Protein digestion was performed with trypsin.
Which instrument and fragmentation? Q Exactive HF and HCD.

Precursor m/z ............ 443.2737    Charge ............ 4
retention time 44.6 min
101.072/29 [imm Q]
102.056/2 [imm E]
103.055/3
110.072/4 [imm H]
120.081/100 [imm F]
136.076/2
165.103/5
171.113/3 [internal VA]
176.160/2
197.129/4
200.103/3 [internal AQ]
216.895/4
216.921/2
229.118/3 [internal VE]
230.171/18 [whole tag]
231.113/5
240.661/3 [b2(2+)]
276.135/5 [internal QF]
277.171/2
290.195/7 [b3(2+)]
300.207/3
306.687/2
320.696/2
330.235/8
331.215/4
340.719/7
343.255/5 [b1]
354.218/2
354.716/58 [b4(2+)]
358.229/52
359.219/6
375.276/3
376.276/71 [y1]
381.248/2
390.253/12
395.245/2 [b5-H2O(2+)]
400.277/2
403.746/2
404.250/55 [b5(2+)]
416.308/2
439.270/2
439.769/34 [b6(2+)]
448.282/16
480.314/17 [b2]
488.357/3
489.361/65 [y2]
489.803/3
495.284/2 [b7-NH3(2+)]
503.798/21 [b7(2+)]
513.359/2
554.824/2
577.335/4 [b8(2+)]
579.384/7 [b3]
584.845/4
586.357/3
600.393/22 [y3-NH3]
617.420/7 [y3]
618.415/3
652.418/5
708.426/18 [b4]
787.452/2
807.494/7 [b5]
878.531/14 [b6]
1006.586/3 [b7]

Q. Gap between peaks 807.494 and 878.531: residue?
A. Observed 71.037, residue mass 71.037, matched to alanine (A).

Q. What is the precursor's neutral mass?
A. 1769.066 Da, where the mass equals 4 times (m/z − 1.00728).

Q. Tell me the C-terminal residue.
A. Residue: lysine (K).

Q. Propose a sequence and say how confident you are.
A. (tmt)-LHVEVAQFQLK(tmt)
ID confidence: confident

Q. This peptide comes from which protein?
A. 17S U2 SnRNP complex component HTATSF1 (Htatsf1, A6KSQ2), residues 211 to 221.

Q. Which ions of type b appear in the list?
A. b1, b2, b3, b4, b5, b6, b7 and b8.

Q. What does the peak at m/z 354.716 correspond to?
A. The peak at m/z 354.716 is b4(2+): the first 4 residues (LHVE), charge 2+.

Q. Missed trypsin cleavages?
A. Count: 0.